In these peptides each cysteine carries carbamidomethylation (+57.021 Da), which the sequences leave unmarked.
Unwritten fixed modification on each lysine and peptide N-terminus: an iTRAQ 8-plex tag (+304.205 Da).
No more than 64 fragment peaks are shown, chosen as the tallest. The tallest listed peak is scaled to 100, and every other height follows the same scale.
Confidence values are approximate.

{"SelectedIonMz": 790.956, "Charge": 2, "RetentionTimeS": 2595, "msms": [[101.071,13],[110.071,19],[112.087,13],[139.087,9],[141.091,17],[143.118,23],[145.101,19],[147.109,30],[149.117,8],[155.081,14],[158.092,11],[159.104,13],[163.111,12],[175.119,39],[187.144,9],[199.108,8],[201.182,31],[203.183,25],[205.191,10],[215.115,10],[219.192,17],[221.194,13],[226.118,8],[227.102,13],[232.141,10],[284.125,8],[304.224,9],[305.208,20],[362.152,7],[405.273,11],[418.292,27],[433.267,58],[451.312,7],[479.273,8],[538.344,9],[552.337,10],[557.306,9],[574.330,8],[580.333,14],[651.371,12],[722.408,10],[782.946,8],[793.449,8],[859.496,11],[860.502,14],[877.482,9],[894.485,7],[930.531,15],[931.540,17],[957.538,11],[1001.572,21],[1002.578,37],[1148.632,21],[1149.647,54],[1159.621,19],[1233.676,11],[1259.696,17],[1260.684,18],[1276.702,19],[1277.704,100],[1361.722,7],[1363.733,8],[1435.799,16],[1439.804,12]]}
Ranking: {"QFAAATIQTIGR": "99%"}
Elemental formula: C63[13C]7H117N20[15N]O20
Calculated monoisotopic mass: 1579.8989 Da
Protein: AP-3 complex subunit beta (AP3B1, A0A452F703)
Protein positions: 419-430
Organism: Capra hircus
Order not shown by the fragments: Q8-I10
What each peak is:
Q immonium	101.071
R-NH3 immonium	112.087
y1-NH3	158.092
y1	175.119
y2-NH3	215.115
y2	232.141
cleaved tag	305.208
a1	405.273
b1	433.267
a2	552.337
y5-NH3	557.306
y5	574.330
b2	580.333
b3	651.371
b4	722.408
b5	793.449
y8	859.496
b6-NH3	877.482
b6	894.485
y9	930.531
y9 isotope	931.540
y10	1001.572
y11	1148.632

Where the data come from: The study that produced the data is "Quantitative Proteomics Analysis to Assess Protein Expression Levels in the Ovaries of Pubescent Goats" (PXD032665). Sample: Capra hircus. The peptides result from digestion with trypsin. The peptides were measured on Q Exactive HF.